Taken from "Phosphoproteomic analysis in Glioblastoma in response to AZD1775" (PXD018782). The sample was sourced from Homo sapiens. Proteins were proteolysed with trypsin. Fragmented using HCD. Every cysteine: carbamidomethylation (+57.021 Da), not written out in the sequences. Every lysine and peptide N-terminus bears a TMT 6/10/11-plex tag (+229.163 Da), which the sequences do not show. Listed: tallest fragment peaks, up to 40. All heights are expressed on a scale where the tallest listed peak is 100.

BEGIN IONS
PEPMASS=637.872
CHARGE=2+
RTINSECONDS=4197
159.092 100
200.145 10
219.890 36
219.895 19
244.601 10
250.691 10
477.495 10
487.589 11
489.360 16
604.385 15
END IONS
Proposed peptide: ADAPSDLK
Conf.: probable
Modifications: only the fixed ones
Elemental formula: C50[13C]8H97N11[15N]2O18
Theoretical neutral mass: 1273.7284 Da
Backbone bonds with an ion: 2 of 7
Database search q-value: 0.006
Protein match: [F-actin]-monooxygenase MICAL3 (MICAL3, Q7RTP6)
Position in protein: 1210-1217
Observed mass: 1273.729 Da
Ions assigned:
* 489.36 = y2
* 604.39 = y3